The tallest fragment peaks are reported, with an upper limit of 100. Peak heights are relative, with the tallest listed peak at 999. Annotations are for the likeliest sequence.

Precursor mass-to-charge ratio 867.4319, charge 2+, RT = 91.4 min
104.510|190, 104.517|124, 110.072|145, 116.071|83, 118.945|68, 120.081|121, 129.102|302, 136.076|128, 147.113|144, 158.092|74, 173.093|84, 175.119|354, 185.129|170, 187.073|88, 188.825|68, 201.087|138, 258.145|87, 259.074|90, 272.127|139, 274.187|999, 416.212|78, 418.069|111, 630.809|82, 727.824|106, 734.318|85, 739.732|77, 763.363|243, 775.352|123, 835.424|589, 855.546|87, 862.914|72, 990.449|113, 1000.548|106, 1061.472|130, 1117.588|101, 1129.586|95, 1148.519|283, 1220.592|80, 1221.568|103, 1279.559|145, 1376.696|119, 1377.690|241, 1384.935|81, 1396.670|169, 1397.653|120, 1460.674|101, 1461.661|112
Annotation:
- 274.187: y2
- 175.119: y1
- 1396.670: b14-CH4SO
- 1461.661: y14-NH3
- 1000.548: y10
- 1460.674: b14
- 1129.586: y11
- 734.318: b6
- 158.092: y1-NH3
Shortlist: {"RVSM[Oxidation]DEPGSGTLVDVR": "very likely"}
Chemical formula: C70H120N22O27S
Calculated mass: 1732.8414 Da
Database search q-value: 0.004
Protein's organism: Bordetella bronchiseptica

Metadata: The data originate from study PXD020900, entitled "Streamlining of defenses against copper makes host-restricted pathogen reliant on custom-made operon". Taxonomy: Bordetella bronchiseptica. The sample: material: cells; medium: Stainer-Scholte medium. Digestion protease: trypsin. Instrument of acquisition: Q Exactive.